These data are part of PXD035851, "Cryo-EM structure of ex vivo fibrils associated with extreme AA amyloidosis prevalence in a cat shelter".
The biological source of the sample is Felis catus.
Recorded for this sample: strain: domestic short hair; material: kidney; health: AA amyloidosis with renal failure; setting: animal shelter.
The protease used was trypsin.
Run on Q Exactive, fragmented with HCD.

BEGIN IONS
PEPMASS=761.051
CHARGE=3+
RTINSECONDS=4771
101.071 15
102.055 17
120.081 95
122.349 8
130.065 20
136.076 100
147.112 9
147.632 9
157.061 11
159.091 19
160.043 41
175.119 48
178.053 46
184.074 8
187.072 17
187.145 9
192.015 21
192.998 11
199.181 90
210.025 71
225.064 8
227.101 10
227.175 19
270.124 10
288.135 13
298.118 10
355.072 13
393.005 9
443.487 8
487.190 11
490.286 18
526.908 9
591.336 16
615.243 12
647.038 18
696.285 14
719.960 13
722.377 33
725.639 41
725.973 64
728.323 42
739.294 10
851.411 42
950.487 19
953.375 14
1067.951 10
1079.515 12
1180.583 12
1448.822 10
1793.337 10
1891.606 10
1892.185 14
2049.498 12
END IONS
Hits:
1. LIPEMEQIFTEVEMTTLEK (confidence 99%)
Chemical formula: C101H165N21O34S2
Intensity explained: 37%
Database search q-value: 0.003
From protein: Hypoxia up-regulated protein 1 (HYOU1, A0ABI7ZPE1)
Taxon: Felis catus
Observed mass: 2280.131 Da
Residues whose order the peaks leave open: P3-F9, T16-E18
Fragment matches: 147.112 (y1) | 490.286 (y4) | 591.336 (y5) | 722.377 (y6) | 851.411 (y7) | 950.487 (y8) | 1079.515 (y9) | 1180.583 (y10) | 227.175 (b2) | 199.181 (a2) | 615.243 (PEMEQ internal) | 728.323 (PEMEQI internal) | 101.071 (Q immonium) | 102.055 (E immonium) | 120.081 (F immonium)